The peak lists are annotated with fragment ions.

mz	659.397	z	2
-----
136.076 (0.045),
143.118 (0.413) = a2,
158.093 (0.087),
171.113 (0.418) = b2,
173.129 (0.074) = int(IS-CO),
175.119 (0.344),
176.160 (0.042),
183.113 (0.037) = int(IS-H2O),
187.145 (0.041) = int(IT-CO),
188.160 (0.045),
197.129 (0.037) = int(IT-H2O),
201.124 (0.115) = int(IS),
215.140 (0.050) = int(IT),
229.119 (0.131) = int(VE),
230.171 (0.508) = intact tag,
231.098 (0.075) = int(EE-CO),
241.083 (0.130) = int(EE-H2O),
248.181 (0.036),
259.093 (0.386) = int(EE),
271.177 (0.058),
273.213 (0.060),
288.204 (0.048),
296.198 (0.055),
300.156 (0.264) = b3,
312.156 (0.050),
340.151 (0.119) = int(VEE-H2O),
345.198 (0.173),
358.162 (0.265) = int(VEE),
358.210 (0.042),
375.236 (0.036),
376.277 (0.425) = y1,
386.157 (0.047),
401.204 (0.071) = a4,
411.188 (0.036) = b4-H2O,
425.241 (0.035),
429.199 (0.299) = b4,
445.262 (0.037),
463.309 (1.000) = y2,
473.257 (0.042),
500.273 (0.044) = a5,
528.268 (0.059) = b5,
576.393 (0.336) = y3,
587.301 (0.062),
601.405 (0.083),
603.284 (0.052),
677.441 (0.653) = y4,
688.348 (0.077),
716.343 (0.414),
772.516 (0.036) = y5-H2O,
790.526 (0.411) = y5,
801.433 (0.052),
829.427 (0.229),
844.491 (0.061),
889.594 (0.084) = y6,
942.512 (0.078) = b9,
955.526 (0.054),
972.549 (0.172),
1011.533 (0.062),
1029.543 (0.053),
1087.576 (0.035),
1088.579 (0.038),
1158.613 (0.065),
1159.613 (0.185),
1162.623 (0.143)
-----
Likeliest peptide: AVEEVITISK[TMT6plex] (firm, 99%)
PTMs: a TMT 6/10/11-plex tag on K10
Explained intensity: 68%
Cleavages seen: 8 of 9
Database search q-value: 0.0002
Protein match: Neurofilament medium polypeptide (Nefm, P08553)
Residues: 675-684
Neutral mass: 1316.779 Da

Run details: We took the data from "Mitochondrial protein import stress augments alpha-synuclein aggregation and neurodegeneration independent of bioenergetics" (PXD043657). The sample originates from Mus musculus. The sample: material: spinal cord, Triton X-100 insoluble fraction; extract: 0.5% Triton X-100 insoluble fraction. The digestion used trypsin. The measurements were made on Orbitrap Fusion Lumos.